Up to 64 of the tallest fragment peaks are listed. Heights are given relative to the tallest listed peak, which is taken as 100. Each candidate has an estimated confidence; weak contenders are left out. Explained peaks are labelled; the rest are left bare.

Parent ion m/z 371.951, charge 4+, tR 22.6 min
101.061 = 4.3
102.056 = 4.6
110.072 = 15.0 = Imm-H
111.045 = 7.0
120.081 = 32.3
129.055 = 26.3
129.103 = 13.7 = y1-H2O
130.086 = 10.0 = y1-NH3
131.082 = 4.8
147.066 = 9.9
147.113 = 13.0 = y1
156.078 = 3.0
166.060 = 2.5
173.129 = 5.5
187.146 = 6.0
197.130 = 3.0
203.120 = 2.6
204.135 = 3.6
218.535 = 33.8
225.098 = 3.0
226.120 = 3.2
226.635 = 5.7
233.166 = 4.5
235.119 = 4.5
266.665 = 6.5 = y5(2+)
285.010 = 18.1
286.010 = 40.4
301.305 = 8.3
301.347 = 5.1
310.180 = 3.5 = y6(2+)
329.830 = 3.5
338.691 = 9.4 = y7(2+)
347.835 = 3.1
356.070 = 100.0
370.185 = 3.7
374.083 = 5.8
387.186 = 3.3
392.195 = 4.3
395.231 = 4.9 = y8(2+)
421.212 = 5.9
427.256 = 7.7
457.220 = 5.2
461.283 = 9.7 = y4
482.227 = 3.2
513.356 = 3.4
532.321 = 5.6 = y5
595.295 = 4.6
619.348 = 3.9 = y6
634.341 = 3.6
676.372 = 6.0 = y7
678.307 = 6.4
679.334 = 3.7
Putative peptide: AAHSIDTLGSASARK
Reliability: confident, 99%
Modifications: none
Formula: C61H105N21O22
Monoisotopic mass: 1483.7743 Da
Share of listed intensity explained: 20%
Cleavages seen: 6 of 14
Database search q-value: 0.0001
Protein's organism: Mus musculus
Stretches of unproven order: A1-T7, S12-R14

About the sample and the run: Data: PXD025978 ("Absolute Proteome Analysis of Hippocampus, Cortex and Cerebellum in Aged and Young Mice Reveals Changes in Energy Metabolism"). organism=Mus musculus. Label-free total protein approach proteomics comparing young (1 month) and aged (22 month) mouse brains. Hippocampus, frontal cortex and cerebellum from five animals per age group were analysed to assess age-related changes in energy metabolism and neurotransmission proteins. Recorded for this sample: strain: C57BL/10J; extract: SDS lysate, MED FASP LysC and trypsin digest. For digestion, trypsin was used. Fragmentation was carried out by HCD, with Q Exactive HF as the instrument.